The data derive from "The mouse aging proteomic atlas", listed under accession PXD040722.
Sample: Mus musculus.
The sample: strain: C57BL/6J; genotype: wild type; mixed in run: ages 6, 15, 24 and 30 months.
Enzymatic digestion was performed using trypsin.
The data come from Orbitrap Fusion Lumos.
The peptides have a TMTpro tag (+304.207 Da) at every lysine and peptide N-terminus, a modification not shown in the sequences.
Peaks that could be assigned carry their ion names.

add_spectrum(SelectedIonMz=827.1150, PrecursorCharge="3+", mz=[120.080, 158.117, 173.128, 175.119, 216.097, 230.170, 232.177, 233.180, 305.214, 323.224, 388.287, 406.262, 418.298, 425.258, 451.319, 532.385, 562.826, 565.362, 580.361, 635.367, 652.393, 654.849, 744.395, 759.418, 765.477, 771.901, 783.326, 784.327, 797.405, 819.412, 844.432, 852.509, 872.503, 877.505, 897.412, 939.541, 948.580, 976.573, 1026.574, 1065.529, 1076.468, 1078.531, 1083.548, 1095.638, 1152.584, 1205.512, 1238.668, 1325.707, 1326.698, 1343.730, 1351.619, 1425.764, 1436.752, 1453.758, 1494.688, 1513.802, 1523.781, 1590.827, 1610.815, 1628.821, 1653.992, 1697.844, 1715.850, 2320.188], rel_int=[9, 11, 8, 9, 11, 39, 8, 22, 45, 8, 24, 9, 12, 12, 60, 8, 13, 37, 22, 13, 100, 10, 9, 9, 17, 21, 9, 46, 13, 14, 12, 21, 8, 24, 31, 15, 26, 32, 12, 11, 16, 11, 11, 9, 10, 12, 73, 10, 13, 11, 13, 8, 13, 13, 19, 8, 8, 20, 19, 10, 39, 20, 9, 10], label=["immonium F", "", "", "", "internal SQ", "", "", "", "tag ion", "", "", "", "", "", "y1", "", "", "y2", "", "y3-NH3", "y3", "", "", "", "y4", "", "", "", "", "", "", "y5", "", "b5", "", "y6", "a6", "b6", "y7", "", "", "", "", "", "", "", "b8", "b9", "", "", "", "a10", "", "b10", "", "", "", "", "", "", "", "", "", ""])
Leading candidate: RESSLVFDSQSSSISNK, probability 99%
Theoretical neutral mass: 2478.3211 Da
Precursor mass error: +0.8 ppm
Matched intensity: 44%
Backbone bonds with an ion: 11 of 16
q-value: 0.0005
Taxon: Mus musculus
Residues whose order the peaks leave open: R1-L5, F7-D8